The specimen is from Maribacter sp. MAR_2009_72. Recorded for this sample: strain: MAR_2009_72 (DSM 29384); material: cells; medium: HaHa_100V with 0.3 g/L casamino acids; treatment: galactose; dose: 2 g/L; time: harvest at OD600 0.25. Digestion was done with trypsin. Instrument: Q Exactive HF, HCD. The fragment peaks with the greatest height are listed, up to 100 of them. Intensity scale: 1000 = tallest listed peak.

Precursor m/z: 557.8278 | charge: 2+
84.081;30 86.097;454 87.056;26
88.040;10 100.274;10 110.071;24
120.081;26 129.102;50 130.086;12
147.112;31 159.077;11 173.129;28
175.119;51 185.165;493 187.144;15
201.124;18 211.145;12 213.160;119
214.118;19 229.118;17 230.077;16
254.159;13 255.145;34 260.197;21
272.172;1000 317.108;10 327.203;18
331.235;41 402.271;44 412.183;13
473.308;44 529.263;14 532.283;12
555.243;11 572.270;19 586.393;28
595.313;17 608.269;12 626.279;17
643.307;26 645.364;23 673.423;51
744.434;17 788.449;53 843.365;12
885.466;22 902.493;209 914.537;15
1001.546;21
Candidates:
1) LVNDSLAAALK (prob. 99%)
Mass error: +1.5 ppm
Explained intensity: 57%
Cleavages seen: 9 of 10
Stretches of unproven order: L1-V2
Marked peaks:
84.081: immonium K-17
86.097: immonium L/I
87.056: immonium N
88.040: immonium D
129.102: y1-18
130.086: y1-17
147.112: y1
173.129: internal-SL-28
185.165: a2
201.124: internal-SL
213.160: b2
214.118: internal-VN
230.077: internal-ND
260.197: y2
317.108: internal-NDS
327.203: b3
331.235: y3
402.271: y4
473.308: y5
529.263: b5
586.393: y6
673.423: y7
788.449: y8
885.466: y9-17
902.493: y9